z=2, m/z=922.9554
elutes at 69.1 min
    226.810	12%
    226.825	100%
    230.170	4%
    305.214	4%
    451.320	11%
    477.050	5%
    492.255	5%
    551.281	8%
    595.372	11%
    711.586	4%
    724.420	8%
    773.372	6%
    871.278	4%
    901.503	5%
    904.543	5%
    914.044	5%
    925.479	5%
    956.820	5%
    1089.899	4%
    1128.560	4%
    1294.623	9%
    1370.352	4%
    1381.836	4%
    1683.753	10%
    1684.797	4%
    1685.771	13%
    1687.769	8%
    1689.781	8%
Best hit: (+304.21)-MDQFVFGSHPYGR
Reliability: 90%
Modified residues: a TMTpro tag on the N-terminus
Monoisotopic mass: 1843.9000 Da
Error: -2.0 ppm
Matched intensity: 14%
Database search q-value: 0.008
Ion assignments: 305.214 -> tag ion | 492.255 -> y4 | 551.281 -> b2 | 773.372 -> y7 | 925.479 -> b5 | 1294.623 -> y11

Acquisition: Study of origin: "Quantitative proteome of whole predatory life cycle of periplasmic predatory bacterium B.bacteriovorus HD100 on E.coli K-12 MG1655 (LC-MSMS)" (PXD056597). Source species: Bdellovibrio bacteriovorus HD100. The sample: strain: HD100 and K-12 MG1655; material: cell pellet; genotype: wild type; medium: Ca/HEPES buffer. The proteins underwent trypsin digestion. Run on Orbitrap Fusion Lumos.